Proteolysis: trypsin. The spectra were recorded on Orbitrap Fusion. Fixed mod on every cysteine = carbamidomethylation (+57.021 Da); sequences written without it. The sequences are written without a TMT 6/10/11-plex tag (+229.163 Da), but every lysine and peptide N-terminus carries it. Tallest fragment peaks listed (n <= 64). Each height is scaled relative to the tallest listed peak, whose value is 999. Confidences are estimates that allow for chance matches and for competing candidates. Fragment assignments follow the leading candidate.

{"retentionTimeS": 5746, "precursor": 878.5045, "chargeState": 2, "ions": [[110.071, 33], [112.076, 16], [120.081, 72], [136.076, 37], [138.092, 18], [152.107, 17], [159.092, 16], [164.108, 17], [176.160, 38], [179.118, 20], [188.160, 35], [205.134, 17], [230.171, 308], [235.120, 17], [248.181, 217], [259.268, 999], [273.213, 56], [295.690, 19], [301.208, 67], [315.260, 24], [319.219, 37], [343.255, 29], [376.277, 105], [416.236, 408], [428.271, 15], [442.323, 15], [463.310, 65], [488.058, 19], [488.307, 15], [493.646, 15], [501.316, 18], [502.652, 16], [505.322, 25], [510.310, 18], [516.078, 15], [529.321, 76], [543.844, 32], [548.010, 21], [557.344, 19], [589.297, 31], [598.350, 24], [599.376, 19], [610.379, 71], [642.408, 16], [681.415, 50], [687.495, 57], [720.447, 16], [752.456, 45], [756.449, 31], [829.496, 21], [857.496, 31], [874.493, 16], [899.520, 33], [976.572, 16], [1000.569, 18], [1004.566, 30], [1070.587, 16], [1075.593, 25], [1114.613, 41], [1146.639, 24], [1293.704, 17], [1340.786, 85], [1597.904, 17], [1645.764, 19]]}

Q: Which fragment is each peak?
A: {"y1 +K": 376.277, "y2 +S": 463.310, "y3 +F": 610.379, "y4 +A": 681.415, "y5 +A": 752.456, "y6 +F": 899.520, "y7 +T": 1000.569, "y8 +N": 1114.613, "y10 +LI": 1340.786, "b1 +A": 301.208, "b2 +N(deam)": 416.236, "b3 +L": 529.321, "b4 +I": 642.408, "b5 +N": 756.449, "b6 +T": 857.496, "b7 +F": 1004.566, "b8 +A": 1075.593, "b9 +A": 1146.639, "b10 +F": 1293.704, "a1": 273.213, "a6": 829.496, "a7": 976.572, "Imm-F": 120.081, "intact tag": 230.171}

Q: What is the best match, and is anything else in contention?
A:
- AN(deam)LINTFAAFSK 99%